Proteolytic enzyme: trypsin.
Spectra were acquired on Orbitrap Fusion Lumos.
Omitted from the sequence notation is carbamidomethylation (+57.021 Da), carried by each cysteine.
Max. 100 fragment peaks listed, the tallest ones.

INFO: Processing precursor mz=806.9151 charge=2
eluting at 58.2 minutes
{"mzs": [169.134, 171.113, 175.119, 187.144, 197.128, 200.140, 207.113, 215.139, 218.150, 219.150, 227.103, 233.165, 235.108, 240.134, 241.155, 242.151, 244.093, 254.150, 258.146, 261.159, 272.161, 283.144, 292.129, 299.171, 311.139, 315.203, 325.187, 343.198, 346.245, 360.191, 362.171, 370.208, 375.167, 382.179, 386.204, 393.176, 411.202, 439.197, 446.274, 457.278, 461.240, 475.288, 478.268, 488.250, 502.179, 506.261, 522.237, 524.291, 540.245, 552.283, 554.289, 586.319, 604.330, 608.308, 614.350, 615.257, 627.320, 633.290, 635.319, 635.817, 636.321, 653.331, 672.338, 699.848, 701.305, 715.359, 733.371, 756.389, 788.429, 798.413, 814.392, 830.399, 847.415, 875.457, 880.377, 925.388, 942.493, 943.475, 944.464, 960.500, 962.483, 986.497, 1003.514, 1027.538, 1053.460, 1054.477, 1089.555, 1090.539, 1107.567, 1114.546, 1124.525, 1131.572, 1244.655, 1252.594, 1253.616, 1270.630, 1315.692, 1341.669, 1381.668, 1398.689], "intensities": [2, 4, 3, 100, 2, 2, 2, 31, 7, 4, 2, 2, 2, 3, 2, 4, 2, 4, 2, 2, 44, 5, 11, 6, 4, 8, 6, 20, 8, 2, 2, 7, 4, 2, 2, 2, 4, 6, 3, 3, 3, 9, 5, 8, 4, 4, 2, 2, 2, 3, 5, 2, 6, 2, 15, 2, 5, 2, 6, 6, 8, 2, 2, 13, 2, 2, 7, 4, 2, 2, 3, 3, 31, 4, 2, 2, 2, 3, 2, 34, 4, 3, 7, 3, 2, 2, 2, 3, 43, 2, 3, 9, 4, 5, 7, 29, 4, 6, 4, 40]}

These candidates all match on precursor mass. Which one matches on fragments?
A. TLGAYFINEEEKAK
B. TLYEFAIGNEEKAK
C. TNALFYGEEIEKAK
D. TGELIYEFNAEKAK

A: TLGAYFINEEEKAK. Matching b and y ions: 20 for A, 8 for B, 4 for C and 4 for D.

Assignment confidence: very strong
Peaks accounted for: 171.11 internal LG; 187.14 a2; 197.13 b2-18; 200.14 y2-18; 207.11 internal AY-28; 215.14 b2; 218.15 y2; 233.17 internal FI-28; 235.11 internal AY; 240.13 internal EK-18; 242.15 internal LGA; 244.09 internal NE; 254.15 b3-18; 258.15 internal EK; 261.16 internal FI; 272.16 b3; 283.14 internal YF-28; 292.13 internal GAY; 311.14 internal YF; 315.20 a4; 325.19 b4-18; 343.20 b4; 346.25 y3; 382.18 internal AYF; 439.20 internal GAYF; 457.28 y4-18; 475.29 y4; 478.27 a5; 488.25 b5-18; 502.18 internal NEEE; 506.26 b5; 554.29 y9^2+; 586.32 y5-18; 604.33 y5; 635.32 b6-18; 635.82 y10^2+; 636.32 y10^2+ 13C; 653.33 b6; 699.85 y12^2+; 715.36 y6-18; 733.37 y6; 756.39 y13^2+; 847.42 y7; 942.49 y8-18; 943.48 y8-17; 960.50 y8; 1089.56 y9-18; 1090.54 y9-17; 1107.57 y9; 1253.62 y10-17; 1270.63 y10; 1341.67 y11; 1381.67 y12-17; 1398.69 y12